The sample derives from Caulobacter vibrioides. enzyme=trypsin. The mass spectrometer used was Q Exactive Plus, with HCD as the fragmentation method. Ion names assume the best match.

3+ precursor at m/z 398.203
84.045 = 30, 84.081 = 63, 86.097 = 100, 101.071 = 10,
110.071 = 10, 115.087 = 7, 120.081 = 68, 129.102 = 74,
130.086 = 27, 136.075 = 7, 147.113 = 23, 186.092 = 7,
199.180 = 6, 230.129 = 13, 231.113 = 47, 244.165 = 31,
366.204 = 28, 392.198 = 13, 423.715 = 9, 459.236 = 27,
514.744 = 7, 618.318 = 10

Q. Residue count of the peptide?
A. It has 10 residues.

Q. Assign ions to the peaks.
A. 86.10 immonium L/I; 129.10 y1-18; 120.08 immonium F; 84.08 immonium K-17; 84.05 immonium E-18; 366.20 y6^2; 459.24 b8^2; 130.09 y1-17; 147.11 y1; 392.20 parent-18^3; 101.07 a1; 618.32 y5; 423.72 b7^2; 514.74 b9-18^2

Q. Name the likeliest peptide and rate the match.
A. QFADLDRAEK, probability 99%

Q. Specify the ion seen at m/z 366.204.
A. That peak, m/z 366.204, is y6^2: the last 6 residues (LDRAEK), charge 2+.

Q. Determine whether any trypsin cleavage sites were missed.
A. Missed after R7; count 1.